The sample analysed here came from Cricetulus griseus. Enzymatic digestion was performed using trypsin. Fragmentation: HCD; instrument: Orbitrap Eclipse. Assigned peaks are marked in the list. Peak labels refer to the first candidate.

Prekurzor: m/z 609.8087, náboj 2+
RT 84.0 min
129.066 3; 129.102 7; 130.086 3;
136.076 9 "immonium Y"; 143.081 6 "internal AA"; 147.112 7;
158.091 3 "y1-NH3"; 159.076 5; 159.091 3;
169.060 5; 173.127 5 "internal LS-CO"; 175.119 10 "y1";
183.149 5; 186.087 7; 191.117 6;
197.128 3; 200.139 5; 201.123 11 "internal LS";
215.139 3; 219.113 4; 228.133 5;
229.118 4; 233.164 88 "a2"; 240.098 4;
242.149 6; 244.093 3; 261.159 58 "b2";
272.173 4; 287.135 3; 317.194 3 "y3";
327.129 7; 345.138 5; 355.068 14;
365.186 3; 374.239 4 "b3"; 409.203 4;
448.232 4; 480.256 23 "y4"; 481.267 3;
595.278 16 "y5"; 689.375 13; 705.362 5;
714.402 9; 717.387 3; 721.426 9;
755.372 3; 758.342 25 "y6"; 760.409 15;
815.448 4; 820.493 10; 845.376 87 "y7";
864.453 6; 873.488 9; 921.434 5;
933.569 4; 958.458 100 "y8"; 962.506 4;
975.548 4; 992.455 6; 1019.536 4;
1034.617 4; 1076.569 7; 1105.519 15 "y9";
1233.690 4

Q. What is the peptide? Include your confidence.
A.
* LFLSYDYAAR: 99%
Likely also present: GQTLVVQFTVK (2+, m/z 610.35): y1 147.11, b2 186.09, b3 287.14, y6 721.43, y7 820.49, y8 933.57, y9 1034.62